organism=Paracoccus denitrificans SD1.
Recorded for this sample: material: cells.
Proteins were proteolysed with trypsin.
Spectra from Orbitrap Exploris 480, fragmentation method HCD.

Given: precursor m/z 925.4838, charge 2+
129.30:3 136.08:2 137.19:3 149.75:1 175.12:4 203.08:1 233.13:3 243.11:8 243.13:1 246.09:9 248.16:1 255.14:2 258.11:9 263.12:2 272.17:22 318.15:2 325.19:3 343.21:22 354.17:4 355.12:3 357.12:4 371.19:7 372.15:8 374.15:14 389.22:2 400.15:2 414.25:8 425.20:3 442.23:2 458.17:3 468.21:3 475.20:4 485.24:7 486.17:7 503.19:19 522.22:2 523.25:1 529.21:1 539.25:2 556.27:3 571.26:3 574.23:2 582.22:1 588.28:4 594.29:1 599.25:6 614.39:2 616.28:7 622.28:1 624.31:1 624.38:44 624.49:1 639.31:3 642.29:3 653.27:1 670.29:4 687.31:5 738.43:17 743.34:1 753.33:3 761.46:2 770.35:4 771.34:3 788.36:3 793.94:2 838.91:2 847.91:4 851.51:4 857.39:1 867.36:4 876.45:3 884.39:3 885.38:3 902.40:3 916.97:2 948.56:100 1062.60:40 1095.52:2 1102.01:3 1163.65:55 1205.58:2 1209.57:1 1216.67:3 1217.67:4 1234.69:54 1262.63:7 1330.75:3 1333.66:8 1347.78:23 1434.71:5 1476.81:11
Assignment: MNQELATNPLNPLAAPR (prob. 99%)
Modifications: none | Formula: C79H132N24O25S | Theoretical neutral mass: 1848.9516 Da | Intensity explained: 83% | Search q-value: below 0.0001 | Source protein: DNA-directed RNA polymerase subunit beta' (rpoC, A1B017) | Location: 1-17 | Neutral mass: 1848.953 Da
Ions assigned:
y9: 948.56
y11: 1163.65
y12: 1234.69
y6: 624.38
y10: 1062.60
y13: 1347.78
y3: 343.21
y2: 272.17
b4: 503.19
y7: 738.43
b3: 374.15
y14: 1476.81
b2: 246.09
internal QE: 258.11
y4: 414.25
internal NQE: 372.15
internal NQ: 243.11
b5: 616.28
internal QEL: 371.19
internal NQEL: 485.24
b4-NH3: 486.17
b5-NH3: 599.25
b6: 687.31
a5: 588.28
b6-NH3: 670.29
y8: 851.51
b3-NH3: 357.12
y1: 175.12
b7-H2O: 770.35
a4: 475.20
y12-NH3: 1217.67
b8: 902.40
b7: 788.36
b7-NH3: 771.34
b8-NH3: 885.38
b8-H2O: 884.39
internal NPL: 325.19
y12-H2O: 1216.67
y13-NH3: 1330.75
p-NH3++: 916.97
y15-H2O++: 793.94
internal QELA: 442.23
b10-NH3: 1095.52
y2-NH3: 255.14
internal EL: 243.13
Apparently also in the isolation window: VGPYTAGDDVDFGPVITK (2+, m/z 925.96): y2 248.16, y6 614.39, y7 761.46, y12 1262.63, y13 1333.66, y14 1434.71